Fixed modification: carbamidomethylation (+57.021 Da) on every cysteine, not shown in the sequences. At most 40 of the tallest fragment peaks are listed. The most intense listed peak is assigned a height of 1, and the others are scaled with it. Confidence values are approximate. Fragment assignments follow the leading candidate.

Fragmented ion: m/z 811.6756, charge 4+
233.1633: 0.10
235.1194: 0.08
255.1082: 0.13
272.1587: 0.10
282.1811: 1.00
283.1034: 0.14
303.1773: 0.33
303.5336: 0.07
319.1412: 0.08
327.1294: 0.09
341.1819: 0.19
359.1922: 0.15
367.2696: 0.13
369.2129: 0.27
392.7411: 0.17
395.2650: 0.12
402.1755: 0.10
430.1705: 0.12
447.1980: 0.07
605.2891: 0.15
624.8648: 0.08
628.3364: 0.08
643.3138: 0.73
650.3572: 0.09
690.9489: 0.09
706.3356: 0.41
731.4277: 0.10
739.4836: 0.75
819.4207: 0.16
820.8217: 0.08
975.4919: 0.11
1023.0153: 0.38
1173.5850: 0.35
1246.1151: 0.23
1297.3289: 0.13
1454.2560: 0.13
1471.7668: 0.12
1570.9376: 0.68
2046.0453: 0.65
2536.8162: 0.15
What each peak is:
303.18,y2 +QR
643.31,y5 +PNE
1023.02,y17++
1246.12,y22++
272.16,b3 +TGL
359.19,b4 +S
341.18,b4-H2O
282.18,int. PIA
319.14,int. FGN
369.21,int. SPIA
395.27,int. PIAI
Rank 1: TGLSPIAIFGNGAPIESDNRFTITKPNEQR
How sure: 0.60
Alternative assignments: none of these, probability 0.40

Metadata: The sample comes from Schistosoma mansoni. Sample conditions: material: esophageal fragment; time: adult, 45 days after mouse infection. Digest: trypsin.